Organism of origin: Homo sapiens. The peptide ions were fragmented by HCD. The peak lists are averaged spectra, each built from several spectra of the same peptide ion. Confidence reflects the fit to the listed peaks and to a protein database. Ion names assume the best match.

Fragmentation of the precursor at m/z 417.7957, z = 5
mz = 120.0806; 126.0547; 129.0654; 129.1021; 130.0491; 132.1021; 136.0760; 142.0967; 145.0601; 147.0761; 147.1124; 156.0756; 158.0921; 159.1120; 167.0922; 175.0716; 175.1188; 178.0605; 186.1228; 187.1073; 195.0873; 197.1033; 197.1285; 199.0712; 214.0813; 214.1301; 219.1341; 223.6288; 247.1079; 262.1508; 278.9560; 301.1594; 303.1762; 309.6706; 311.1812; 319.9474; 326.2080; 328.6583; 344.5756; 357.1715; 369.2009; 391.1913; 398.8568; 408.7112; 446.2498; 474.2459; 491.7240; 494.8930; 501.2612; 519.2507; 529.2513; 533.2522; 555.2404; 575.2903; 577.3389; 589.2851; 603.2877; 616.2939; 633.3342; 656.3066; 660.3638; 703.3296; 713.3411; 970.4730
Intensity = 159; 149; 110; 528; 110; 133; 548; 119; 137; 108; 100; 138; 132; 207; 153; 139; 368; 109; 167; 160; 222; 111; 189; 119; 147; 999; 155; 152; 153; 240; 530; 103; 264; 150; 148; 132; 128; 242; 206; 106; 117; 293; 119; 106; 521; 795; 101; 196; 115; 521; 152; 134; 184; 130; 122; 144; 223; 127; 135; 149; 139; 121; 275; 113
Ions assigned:
* 136.08 = imm Y
* 145.06 = internal SG
* 147.08 = internal SS-CO
* 158.09 = y1-NH3+
* 167.09 = internal GH-CO
* 175.07 = internal SS
* 175.12 = y1+
* 195.09 = internal GH
* 197.10 = b2-NH3+
* 214.13 = b2+
* 262.15 = y2+
* 311.18 = b3+
* 328.66 = y5++
* 357.17 = y6++
* 391.19 = y3+
* 398.86 = y11+++
* 446.25 = a4+
* 474.25 = b4+
* 494.89 = y15+++
* 519.25 = y4+
* 529.25 = y10++
* 575.29 = a5+
* 603.29 = b5+
* 656.31 = y5+
* 713.34 = y6+
* 970.47 = y9+
Peptide call: RGPYESGSGHSSGLGHQESR
Posterior probability: 0.99
Intensity explained: 54%; Bond coverage: 13 of 19; Source protein: Hornerin (HRNR, Q86YZ3); Residues: 571-590; Organism: Homo sapiens; Residues the ladder does not order: R1-G2, S6-G9, S12-L14